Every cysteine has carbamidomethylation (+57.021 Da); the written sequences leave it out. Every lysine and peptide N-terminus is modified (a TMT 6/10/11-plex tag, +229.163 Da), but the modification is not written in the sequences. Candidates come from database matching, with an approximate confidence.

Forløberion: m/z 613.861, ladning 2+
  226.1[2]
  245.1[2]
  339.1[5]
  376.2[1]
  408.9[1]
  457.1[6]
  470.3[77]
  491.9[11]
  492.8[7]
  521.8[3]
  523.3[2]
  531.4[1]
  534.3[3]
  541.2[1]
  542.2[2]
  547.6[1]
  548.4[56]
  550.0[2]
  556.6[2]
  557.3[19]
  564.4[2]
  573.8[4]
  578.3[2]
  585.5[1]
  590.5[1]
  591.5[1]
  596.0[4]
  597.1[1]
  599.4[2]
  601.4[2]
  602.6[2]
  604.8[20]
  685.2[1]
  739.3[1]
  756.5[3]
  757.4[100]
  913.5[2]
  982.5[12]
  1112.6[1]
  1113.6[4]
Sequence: IEEGVPQLL, uncertain
Observed mass: 1225.707 Da
Fragment ions: y2 at 245.1; y4 at 470.3; parent-H2O(2+) at 604.8; b5 at 757.4; b7 at 982.5

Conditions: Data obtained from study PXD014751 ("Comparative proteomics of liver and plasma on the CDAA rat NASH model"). Organism: Rattus norvegicus. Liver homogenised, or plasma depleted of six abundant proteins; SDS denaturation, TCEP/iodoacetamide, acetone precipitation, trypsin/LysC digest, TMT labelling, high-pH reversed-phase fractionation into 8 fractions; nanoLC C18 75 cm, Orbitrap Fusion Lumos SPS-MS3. Sample conditions: strain: Han Wistar (RjHan:WI); time: 12 weeks on diet; diet: CDAA and CSAA animals mixed in one TMT plex. Digested with trypsin. Fragmentation: CID; instrument: Orbitrap Fusion Lumos. Fragments were measured at unit resolution, so match them within 0.5 m/z.